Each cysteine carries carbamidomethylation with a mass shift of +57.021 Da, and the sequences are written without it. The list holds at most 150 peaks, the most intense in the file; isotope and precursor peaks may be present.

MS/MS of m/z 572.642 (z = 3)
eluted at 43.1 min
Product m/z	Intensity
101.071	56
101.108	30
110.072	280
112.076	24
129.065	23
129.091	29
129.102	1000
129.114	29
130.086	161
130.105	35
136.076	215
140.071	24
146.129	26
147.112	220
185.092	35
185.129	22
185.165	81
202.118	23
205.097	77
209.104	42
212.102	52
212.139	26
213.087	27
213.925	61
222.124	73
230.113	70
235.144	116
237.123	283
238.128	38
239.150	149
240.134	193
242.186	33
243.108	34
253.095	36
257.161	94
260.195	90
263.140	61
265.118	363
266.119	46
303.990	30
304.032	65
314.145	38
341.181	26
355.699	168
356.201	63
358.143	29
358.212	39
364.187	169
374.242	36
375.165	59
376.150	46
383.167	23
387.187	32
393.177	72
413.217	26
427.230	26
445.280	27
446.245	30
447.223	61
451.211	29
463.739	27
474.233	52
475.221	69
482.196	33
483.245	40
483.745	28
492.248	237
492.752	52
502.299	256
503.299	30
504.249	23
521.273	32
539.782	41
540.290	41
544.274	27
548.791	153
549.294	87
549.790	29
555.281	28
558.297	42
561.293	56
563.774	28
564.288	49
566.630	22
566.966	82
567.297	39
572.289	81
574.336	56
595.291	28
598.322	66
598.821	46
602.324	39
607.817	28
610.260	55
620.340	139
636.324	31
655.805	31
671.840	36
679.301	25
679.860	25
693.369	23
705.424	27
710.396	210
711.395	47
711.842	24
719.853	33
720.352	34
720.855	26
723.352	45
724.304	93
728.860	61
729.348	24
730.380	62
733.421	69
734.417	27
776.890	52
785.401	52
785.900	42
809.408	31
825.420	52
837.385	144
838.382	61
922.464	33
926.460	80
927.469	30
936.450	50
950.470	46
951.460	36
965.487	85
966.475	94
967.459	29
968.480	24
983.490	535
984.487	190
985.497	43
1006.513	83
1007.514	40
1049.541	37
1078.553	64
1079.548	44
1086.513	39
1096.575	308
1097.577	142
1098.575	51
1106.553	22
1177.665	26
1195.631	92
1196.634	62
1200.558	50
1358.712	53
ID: KQTYVIGTDHAGANLK
P(correct): 0.99
Close rivals: none
Mods: none
Elemental formula: C75H122N22O24
Monoisotopic mass: 1714.9002 Da
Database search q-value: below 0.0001
Protein match: Ribose-5-phosphate isomerase B (rpiB, A0AAI8MLS2)
Protein positions: 6-21
Annotated peaks: 101.071 -> Imm-Q, 101.108 -> a1, 110.072 -> Imm-H, 129.065 -> internal AG, 129.102 -> y1-H2O, 130.086 -> y1-NH3, 130.105 -> y1-H2O iso1, 136.076 -> Imm-Y, 147.112 -> y1, 202.118 -> internal QT-CO, 209.104 -> internal HA, 212.102 -> internal QT-H2O, 230.113 -> internal QT, 235.144 -> internal YV-CO, 237.123 -> internal TY-CO, 238.128 -> internal TY-CO iso1, 239.150 -> b2-H2O, 240.134 -> b2-NH3, 242.186 -> y2-H2O, 243.108 -> internal GAN, 253.095 -> internal DH, 257.161 -> b2, 260.195 -> y2, 263.140 -> internal YV, 265.118 -> internal TY, 266.119 -> internal TY iso1, 314.145 -> internal AGAN, 341.181 -> b3-NH3, 355.699 -> y7++, 356.201 -> y7++ iso1, 358.212 -> b3, 364.187 -> internal TYV, 374.242 -> y3, 375.165 -> internal QTY-H2O, 387.187 -> internal IGTD, 393.177 -> internal QTY, 413.217 -> y8++, 445.280 -> y4, 446.245 -> b8++, 463.739 -> y9++, 483.245 -> y10-H2O++, 483.745 -> y10-H2O++ iso1, 492.248 -> y10++, 492.752 -> y10++ iso1, 502.299 -> y5, 503.299 -> y5 iso1, 504.249 -> b4-NH3, 521.273 -> b4, 539.782 -> y11-H2O++, 548.791 -> y11++, 549.294 -> y11++ iso1, 549.790 -> y11++ iso2, 563.774 -> b10-NH3++, 566.630 -> precursor-H2O+++, 566.966 -> precursor-NH3+++, 567.297 -> precursor-NH3+++ iso1, 598.322 -> y12++, 598.821 -> y12++ iso1, 602.324 -> b5-H2O, 607.817 -> b11++, 620.340 -> b5, 636.324 -> b12++, 671.840 -> b13++, 679.860 -> y13++, 693.369 -> y7-NH3, 705.424 -> a6, 710.396 -> y7, 711.395 -> y7 iso1, 719.853 -> b14-H2O++, 720.352 -> b14-NH3++, 720.855 -> b14-NH3++ iso1, 728.860 -> b14++, 730.380 -> y14++, 733.421 -> b6, 776.890 -> b15-NH3++, 785.401 -> b15++, 785.900 -> b15++ iso1, 825.420 -> y8, 926.460 -> y9, 927.469 -> y9 iso1, 965.487 -> y10-H2O, 966.475 -> y10-NH3, 983.490 -> y10, 984.487 -> y10 iso1, 985.497 -> y10 iso2, 1006.513 -> b9, 1007.514 -> b9 iso1, 1078.553 -> y11-H2O, 1079.548 -> y11-H2O iso1, 1096.575 -> y11, 1097.577 -> y11 iso1, 1098.575 -> y11 iso2, 1195.631 -> y12, 1196.634 -> y12 iso1, 1358.712 -> y13

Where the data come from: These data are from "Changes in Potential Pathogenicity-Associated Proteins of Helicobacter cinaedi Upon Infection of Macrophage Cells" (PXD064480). Source species: Helicobacter cinaedi CCUG 18818 = ATCC BAA-847. Proteome of Helicobacter cinaedi strain BAA-847 was profiled under standard culture conditions and after 24 h infection of M1-type macrophages derived from donor blood, to find proteins linked to pathogenicity and foam cell formation. Experimental condition: strain: ATCC BAA-847. Protease used: trypsin. The mass spectrometer was Q Exactive HF.